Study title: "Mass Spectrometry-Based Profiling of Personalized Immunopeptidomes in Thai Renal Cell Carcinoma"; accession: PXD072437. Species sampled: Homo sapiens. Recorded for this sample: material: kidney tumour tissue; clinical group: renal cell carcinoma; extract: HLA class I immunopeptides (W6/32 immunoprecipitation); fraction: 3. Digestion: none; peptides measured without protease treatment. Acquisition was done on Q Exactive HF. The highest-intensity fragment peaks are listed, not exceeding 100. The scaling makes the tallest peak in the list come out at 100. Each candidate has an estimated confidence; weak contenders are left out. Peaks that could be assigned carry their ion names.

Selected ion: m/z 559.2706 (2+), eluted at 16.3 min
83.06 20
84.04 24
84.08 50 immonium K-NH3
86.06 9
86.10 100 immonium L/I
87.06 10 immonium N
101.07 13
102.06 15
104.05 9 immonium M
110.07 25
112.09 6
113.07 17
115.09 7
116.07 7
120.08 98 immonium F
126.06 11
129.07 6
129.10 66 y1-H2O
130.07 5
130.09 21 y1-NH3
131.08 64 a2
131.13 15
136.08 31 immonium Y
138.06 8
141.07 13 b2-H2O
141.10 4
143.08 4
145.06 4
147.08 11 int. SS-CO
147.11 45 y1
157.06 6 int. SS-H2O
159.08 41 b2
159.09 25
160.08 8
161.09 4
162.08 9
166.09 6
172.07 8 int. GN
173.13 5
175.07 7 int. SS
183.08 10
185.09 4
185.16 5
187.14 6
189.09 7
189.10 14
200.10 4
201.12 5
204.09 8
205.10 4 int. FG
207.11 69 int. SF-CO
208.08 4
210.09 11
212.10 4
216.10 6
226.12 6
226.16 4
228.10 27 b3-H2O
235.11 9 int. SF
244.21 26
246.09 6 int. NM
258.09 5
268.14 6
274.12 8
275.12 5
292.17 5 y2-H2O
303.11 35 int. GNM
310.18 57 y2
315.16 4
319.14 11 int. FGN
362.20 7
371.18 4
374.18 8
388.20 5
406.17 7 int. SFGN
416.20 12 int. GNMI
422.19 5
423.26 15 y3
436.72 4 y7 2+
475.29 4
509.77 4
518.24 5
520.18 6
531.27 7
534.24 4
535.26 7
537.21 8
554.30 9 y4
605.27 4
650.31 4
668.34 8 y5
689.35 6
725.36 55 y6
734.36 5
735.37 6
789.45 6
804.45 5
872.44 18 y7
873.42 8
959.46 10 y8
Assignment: ASSFGNMIYK
Confidence: 99%
Alternatives: n/a
Mods: none | Mass error: -0.7 ppm | Cleavages seen: 8 of 9 | Species: Homo sapiens | Neutral mass: 1116.527 Da | Residues whose order the peaks leave open: A1-S2